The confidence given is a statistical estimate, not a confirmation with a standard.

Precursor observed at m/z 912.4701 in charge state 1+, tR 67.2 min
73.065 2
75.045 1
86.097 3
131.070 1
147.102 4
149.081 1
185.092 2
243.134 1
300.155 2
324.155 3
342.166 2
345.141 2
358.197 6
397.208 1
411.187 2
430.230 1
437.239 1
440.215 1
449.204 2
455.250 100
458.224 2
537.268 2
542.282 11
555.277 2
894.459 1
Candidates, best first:
1. GEIASPPEL: 95%
Mods: none | Elemental formula: C40H65N9O15 | Calculated monoisotopic mass: 911.4600 Da | Error: +3.1 ppm | Bond coverage: 4 of 8 | Protein match: TIR domain-containing adapter molecule 1 (TICAM1, Q8IUC6)
Explained peaks:
imm. L/I	86.097
SP internal	185.092
y2-H2O	243.134
b3	300.155
PPE internal	324.155
y3	358.197
SPPE internal	411.187
a5	430.230
y4-H2O	437.239
b5-H2O	440.215
y4	455.250
b5	458.224
b6-H2O	537.268
y5	542.282
b6	555.277
p-H2O	894.459

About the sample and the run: This one is from Homo sapiens. The experiment did not involve protease digestion of the sample. Fragmentation was carried out by HCD, with Q Exactive as the instrument.